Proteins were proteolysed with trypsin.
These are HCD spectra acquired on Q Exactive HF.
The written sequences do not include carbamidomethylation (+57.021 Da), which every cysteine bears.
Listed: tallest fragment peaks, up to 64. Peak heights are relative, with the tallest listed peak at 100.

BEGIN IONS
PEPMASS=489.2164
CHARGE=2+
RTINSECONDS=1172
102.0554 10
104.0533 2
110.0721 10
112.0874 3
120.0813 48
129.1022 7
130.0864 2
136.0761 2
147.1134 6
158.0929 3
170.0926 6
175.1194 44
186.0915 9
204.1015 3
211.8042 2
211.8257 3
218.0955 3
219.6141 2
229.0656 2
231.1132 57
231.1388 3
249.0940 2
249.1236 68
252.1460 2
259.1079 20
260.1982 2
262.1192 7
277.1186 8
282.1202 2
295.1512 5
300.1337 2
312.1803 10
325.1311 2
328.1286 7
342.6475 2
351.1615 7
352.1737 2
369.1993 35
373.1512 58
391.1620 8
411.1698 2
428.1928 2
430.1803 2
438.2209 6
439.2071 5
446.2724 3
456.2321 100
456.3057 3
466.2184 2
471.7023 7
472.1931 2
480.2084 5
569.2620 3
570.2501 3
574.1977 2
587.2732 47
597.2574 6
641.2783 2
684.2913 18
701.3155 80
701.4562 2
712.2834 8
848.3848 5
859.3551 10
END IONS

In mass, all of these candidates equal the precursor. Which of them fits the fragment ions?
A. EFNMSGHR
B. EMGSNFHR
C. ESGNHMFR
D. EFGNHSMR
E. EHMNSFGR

Candidate A, EFNMSGHR.

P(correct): 0.99
Ions assigned: 102.06 [a1] | 104.05 [imm M] | 110.07 [imm H] | 112.09 [imm R-NH3] | 120.08 [imm F] | 158.09 [y1-NH3] | 175.12 [y1] | 219.61 [y4-H2O(2+)] | 249.12 [a2] | 259.11 [b2-H2O] | 262.12 [FN internal] | 277.12 [b2] | 282.12 [SGH internal] | 295.15 [y2-NH3] | 312.18 [y2] | 342.65 [y6-NH3(2+)] | 351.16 [y6(2+)] | 352.17 [y3-NH3] | 369.20 [y3] | 373.15 [b3-H2O] | 391.16 [b3] | 438.22 [y4-H2O] | 439.21 [y4-NH3] | 456.23 [y4] | 480.21 [p-H2O(2+)] | 569.26 [y5-H2O] | 570.25 [y5-NH3] | 587.27 [y5] | 684.29 [y6-NH3] | 701.32 [y6] | 848.38 [y7]